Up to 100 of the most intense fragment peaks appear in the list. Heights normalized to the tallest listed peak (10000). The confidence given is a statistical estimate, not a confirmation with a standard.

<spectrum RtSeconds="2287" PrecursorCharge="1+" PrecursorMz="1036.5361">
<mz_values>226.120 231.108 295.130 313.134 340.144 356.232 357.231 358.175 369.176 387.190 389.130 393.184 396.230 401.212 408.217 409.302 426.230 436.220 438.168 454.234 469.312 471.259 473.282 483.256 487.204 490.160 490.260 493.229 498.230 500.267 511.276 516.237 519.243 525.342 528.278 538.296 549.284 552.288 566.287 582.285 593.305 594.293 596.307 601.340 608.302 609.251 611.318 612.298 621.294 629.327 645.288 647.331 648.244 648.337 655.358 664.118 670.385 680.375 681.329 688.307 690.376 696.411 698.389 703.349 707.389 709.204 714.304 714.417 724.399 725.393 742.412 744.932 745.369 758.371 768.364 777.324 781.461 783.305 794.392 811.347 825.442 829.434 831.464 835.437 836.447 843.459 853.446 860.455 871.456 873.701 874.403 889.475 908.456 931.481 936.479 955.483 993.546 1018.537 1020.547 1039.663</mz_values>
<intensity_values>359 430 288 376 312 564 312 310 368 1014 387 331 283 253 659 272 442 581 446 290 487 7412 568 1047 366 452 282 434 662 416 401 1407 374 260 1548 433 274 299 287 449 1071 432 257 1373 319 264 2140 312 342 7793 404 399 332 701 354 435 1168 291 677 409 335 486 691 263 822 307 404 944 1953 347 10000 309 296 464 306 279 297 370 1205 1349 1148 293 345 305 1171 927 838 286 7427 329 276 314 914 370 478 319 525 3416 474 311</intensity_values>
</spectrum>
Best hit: KNIDGTIEF (prob. 0.99)
PTMs: none; Molecular formula: C46H73N11O16; Calculated monoisotopic mass: 1035.5237 Da; Bonds covered: 8 of 8; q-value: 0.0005; From protein: A-kinase anchor protein 9 (AKAP9, Q99996); Location: 1408-1416; Measured neutral mass: 1035.529 Da
Fragment ions: 742.412 -> b7; 629.327 -> b6; 871.456 -> b8; 471.259 -> b4; 1018.537 -> p-H2O; 611.318 -> b6-H2O; 724.399 -> b7-H2O; 528.278 -> b5; 601.340 -> a6; 794.392 -> y7; 387.190 -> IDGT internal; 714.417 -> a7; 843.459 -> a8; 908.456 -> y8; 853.446 -> b8-H2O; 408.217 -> y3; 356.232 -> b3; 725.393 -> b7-NH3; 612.298 -> b6-NH3; 454.234 -> b4-NH3; 295.130 -> y2; 566.287 -> y5; 401.212 -> GTIE internal

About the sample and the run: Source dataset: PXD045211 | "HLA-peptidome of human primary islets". The sample was prepared from Homo sapiens. Sample conditions: material: pancreatic islets; clinical group: non-diabetic donor; treatment: none (untreated); extract: HLA class I-bound peptides (W6/32 immunoprecipitation). The analysis was done without digesting the sample with a protease. The data come from timsTOF SCP.